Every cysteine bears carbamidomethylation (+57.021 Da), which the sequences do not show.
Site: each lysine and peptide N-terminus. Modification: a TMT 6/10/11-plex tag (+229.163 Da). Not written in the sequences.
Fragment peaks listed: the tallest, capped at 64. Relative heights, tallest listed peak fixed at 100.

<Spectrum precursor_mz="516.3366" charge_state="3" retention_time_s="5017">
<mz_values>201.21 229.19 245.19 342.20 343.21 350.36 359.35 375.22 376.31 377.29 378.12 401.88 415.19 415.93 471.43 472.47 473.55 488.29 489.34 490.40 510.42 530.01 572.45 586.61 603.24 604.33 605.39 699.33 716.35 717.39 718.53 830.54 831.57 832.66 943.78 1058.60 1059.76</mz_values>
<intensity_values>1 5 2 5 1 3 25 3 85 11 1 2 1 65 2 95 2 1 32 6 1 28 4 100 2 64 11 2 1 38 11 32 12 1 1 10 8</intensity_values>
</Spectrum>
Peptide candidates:
1. LFGGLILDIK | 90%
2. IFGGLILDIK | 10%
Theoretical neutral mass: 1545.9900 Da
Order not shown by the fragments: L1-D8
Ion assignments, assuming the first: 376.31: y1 +K, 489.34: y2 +I, 1058.60: b8, 530.01: b8^2, 586.61: b9^2 +I, 359.35: b5^2 or y4^2, 415.93: y5^2 or b6^2, 472.47: y6^2 or b7^2, 604.33: y3 or b4, 717.39: y4 or b5, 830.54: y5 or b6, 377.29: y1 iso1, 1059.76: b8 iso1

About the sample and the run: Taxonomy: Homo sapiens. Sample details: material: cells (streptavidin-enriched proximity-labeled proteins); genotype: doxycycline-inducible AT1R-APEX overexpression; extract: biotin-streptavidin enrichment; method: TMT multiplexed labeling, Orbitrap. Proteins were subjected to digestion with trypsin. Fragmentation | CID. Fragments were measured at unit resolution, so match them within 0.5 m/z.